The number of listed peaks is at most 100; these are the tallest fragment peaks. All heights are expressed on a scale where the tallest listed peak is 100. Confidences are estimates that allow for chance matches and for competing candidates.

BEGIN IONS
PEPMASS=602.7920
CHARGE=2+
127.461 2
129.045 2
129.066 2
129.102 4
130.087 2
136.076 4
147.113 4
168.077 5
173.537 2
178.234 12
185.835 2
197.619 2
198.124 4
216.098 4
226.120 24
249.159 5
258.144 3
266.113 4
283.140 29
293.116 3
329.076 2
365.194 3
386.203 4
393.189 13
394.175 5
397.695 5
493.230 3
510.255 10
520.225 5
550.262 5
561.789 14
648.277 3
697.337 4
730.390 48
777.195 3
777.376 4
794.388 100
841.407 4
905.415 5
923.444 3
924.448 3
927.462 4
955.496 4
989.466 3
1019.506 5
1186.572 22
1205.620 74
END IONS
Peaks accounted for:
147.113  y1
550.262  y4
697.337  y5
794.388  y6
397.695  y6^2
1019.506  y8
510.255  y8^2
283.140  b3
129.102  y1-18
130.087  y1-17
258.144  y2-17
386.203  y3-17
730.390  y6-64
905.415  y7-17
955.496  y8-64
168.077  b2-18
266.113  b3-17
393.189  b4-18
394.175  b4-17
198.124  internal PQ-28
226.120  internal PQ
520.225  internal QPFM[+15.9949]
ID: QGPQPFM[+15.9949]QQK
Probability: 99%
Modifications: oxidation on M7 | Calculated monoisotopic mass: 1203.5706 Da | Explained intensity: 61% | Bonds covered: 6 of 9 | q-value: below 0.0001 | Protein's organism: Trichoplusia ni | Residues whose order the peaks leave open: Q1-G2, M7-Q9

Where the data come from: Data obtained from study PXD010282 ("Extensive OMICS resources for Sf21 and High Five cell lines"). Organisms in this study: Spodoptera frugiperda and Trichoplusia ni. Sample conditions: strain: High Five; material: cells; extract: tryptic peptides, high pH reversed-phase prefractionated; method: MaxQuant Andromeda peak list, HCD FTMS. The protease here was trypsin. Note that fragments of known charge are reported as if singly charged.